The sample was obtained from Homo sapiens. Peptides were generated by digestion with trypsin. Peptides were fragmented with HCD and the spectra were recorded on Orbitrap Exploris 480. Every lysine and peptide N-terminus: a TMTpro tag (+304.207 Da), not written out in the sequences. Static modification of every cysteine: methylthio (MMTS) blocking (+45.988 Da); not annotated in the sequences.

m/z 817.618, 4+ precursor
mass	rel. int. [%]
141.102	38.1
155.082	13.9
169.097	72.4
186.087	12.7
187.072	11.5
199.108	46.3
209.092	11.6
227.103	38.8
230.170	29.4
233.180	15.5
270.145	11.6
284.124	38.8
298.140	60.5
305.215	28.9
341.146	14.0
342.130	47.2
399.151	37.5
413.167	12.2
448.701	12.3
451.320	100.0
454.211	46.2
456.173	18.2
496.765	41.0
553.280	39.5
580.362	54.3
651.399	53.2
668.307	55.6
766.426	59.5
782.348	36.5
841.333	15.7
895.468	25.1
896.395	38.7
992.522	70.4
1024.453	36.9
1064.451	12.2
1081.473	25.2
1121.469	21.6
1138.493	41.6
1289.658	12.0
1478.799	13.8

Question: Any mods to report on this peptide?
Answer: No, none to report.

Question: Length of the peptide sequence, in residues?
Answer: It contains 26 residues.

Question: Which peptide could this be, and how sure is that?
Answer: {"CVDNNQGGPGEDGAQGEPAEPEDAEK": "99%"}

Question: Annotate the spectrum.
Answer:
* 141.10 = int(PA-CO)
* 155.08 = int(GP)
* 169.10 = int(PA)
* 186.09 = int(QG)
* 187.07 = int(GE)
* 199.11 = int(EP-CO)
* 209.09 = int(EP-H2O)
* 227.10 = int(EP)
* 284.12 = int(PGE)
* 298.14 = int(EPA)
* 305.22 = whole tag
* 341.15 = int(GPGE)
* 342.13 = int(PED)
* 399.15 = int(PGED)
* 413.17 = int(PEDA)
* 451.32 = y1
* 454.21 = b1
* 456.17 = int(PGEDG)
* 496.77 = y6^2+
* 553.28 = b2
* 580.36 = y2
* 651.40 = y3
* 668.31 = b3
* 766.43 = y4
* 782.35 = b4
* 895.47 = y5
* 896.40 = b5
* 992.52 = y6
* 1024.45 = b6
* 1064.45 = b7-NH3
* 1081.47 = b7
* 1121.47 = b8-NH3
* 1138.49 = b8
* 1289.66 = y9